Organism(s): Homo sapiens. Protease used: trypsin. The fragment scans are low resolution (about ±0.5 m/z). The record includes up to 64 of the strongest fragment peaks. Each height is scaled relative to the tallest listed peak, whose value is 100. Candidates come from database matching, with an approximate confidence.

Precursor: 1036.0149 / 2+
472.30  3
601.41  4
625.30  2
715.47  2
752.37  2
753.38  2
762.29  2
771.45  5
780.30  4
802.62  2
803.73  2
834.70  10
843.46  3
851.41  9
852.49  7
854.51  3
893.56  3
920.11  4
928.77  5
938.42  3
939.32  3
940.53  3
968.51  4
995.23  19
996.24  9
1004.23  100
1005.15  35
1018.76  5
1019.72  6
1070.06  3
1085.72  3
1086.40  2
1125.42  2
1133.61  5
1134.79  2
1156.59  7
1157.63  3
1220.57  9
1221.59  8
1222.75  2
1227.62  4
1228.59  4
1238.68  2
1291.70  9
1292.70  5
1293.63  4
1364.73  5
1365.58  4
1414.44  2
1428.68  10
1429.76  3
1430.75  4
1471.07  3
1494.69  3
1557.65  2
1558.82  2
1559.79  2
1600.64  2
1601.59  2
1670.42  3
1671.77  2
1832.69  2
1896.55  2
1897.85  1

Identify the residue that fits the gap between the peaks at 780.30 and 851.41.
The two peaks differ by 71.11; this matches alanine (A), residue mass 71.04.

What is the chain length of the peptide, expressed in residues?
It has 19 residues.

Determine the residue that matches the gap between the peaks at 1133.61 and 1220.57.
The distance between the peaks is 86.96, which fits the residue mass of serine (S), 87.03.

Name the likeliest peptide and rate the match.
- SQAVQEHASTNM[Oxidation]GLEAIIR: almost certain, 99%

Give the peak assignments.
472.30 y4; 601.41 y5; 625.30 b6-18; 752.37 a7; 762.29 b7-18; 771.45 y7; 780.30 b7; 834.70 y15-18^2; 843.46 y15^2; 851.41 b8; 938.42 b9; 1133.61 y10; 1134.79 y10 isotope; 1220.57 y11; 1221.59 y11 isotope; 1291.70 y12; 1292.70 y12 isotope; 1428.68 y13; 1429.76 y13 isotope; 1557.65 y14; 1558.82 y14 isotope

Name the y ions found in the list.
y4, y5, y7, y10, y11, y12, y13, y14 and y15.

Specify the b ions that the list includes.
b7, b8 and b9.

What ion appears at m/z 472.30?
The peak at m/z 472.30 is the ion y4, which here means the last 4 residues (AIIR), charge 1+.

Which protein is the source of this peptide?
Nuclear receptor corepressor 2 (NCOR2, Q9Y618), residues 2326 to 2344.